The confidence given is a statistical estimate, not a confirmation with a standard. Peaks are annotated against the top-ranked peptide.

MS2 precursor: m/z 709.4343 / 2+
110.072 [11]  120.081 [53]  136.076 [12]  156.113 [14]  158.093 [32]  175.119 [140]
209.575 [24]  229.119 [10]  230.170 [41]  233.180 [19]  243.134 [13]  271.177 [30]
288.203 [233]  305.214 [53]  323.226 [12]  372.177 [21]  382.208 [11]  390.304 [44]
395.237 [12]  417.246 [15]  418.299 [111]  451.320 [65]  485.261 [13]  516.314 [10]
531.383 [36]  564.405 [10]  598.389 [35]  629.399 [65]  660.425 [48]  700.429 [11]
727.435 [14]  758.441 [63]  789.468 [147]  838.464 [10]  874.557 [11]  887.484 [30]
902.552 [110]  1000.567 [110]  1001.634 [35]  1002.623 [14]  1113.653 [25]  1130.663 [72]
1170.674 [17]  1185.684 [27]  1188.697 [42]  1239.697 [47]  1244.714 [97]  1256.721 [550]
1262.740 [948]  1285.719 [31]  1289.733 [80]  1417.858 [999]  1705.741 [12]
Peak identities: 175.119 is y1; 288.203 is y2; 417.246 is y3; 516.314 is y4; 629.399 is y5; 758.441 is y6; 887.484 is y7; 1000.567 is y8; 418.299 is b1; 531.383 is b2; 660.425 is b3; 789.468 is b4; 902.552 is b5; 1130.663 is b7; 158.093 is y1-NH3; 271.177 is y2-NH3; 390.304 is a1; 874.557 is a5; 700.429 is precursor-H2O 2+; 1417.858 is precursor; 372.177 is int LEE; 485.261 is int LEEL; 305.214 is tag ion
Suggested sequence: [TMTpro]-ILEELVELR
Estimated probability: 99%
Mods: a TMTpro tag on the N-terminus; Chemical formula: C58[13C]7H113N13[15N]2O19; Matched intensity: 51%; Cleavages seen: 8 of 8; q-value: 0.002; Source protein: Thimet oligopeptidase (THOP1, A0A9F2RCF7); Organism: Python bivittatus; Neutral mass: 1416.854 Da; Order not shown by the fragments: none

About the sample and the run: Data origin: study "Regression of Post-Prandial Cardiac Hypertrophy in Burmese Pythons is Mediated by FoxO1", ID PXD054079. The specimen is from Python bivittatus. Digestion protease: trypsin. MS/MS acquired on Q Exactive HF-X. Where isotope peaks gave a fragment's charge, it was converted to its singly charged m/z.